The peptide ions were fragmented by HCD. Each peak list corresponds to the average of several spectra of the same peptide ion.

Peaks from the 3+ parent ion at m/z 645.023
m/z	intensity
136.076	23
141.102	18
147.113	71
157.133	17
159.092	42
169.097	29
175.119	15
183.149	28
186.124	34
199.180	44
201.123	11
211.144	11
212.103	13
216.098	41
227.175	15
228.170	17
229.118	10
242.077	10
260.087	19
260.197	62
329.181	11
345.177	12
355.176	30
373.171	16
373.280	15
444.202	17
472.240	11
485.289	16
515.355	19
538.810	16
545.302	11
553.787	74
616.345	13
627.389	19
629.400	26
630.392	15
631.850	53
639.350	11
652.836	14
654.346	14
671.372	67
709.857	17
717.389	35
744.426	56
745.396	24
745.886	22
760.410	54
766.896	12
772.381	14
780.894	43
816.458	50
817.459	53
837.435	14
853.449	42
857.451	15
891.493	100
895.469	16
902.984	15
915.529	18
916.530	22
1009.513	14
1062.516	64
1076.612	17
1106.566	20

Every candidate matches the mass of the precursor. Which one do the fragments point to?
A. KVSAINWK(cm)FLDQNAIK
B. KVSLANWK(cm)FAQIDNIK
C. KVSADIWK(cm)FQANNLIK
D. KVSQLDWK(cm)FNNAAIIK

Select D (KVSQLDWK(cm)FNNAAIIK).

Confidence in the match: near certain, 99%
Peak identities:
147.113: y1
159.092: immonium W
211.144: b2-NH3
228.170: b2
260.197: y2
329.181: internal SQL
373.280: y3
444.202: internal SQLD
515.355: y5
538.810: y9++
629.400: y6
630.392: y6 isotope
631.850: y10++
639.350: parent-NH3+++
652.836: b10++
654.346: b6-NH3
671.372: b6
709.857: b11++
772.381: b13-NH3++
780.894: b13++
837.435: b14++
853.449: y14++
857.451: b7
902.984: y15++
1076.612: y9